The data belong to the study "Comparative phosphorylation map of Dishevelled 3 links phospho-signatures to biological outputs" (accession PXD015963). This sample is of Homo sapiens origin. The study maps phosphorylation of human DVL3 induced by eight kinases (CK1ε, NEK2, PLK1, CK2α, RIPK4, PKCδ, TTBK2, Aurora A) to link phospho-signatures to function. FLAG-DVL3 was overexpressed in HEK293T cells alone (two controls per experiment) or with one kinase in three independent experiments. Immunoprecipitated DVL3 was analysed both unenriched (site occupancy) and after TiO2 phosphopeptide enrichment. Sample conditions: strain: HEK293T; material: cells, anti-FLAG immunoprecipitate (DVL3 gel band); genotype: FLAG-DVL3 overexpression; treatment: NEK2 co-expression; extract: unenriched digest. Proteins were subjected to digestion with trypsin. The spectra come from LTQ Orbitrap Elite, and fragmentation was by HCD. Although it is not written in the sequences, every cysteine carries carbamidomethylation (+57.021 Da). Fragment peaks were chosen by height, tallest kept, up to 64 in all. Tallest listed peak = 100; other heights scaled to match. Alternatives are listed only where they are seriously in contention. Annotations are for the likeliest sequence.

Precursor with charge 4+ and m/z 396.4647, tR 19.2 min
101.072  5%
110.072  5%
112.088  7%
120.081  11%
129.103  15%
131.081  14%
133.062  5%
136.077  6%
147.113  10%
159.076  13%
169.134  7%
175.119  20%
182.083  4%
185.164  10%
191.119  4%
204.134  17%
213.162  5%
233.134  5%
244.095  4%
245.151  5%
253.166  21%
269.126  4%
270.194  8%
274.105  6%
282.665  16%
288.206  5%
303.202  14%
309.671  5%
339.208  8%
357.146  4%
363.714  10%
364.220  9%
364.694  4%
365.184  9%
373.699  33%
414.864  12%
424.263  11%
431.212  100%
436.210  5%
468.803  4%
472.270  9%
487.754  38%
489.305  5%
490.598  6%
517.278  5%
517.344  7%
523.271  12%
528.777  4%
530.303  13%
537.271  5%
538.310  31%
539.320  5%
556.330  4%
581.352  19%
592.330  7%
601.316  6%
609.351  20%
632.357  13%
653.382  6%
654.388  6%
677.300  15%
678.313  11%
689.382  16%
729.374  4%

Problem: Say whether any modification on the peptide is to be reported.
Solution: Negative.

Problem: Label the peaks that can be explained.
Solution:
mz,ion
175.119,y1
245.151,y4++
309.671,y5++
373.699,y6++
431.212,y7++
487.754,y8++
523.271,y9++
490.598,y13+++
270.194,b2
424.263,b4
538.310,b5
609.351,b6
472.270,y4-NH3
601.316,y5-NH3
729.374,y6-NH3
364.694,y6-H2O++
365.184,y6-NH3++
253.166,b2-NH3
592.330,b6-NH3
581.352,a6
131.081,internal-SA-CO
159.076,internal-SA
244.095,internal-DQ
269.126,internal-PGN
101.072,imm Q
112.088,imm R-NH3

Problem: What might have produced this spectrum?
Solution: IRPGNALDQESARR
Confidence in the match: very strong, 99%
Could also be: -

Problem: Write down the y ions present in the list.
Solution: y1, y4, y5, y6, y7, y8, y9 and y13.

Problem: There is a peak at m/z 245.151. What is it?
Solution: m/z 245.151 corresponds to y4++, i.e. the last 4 residues (SARR), charge 2+.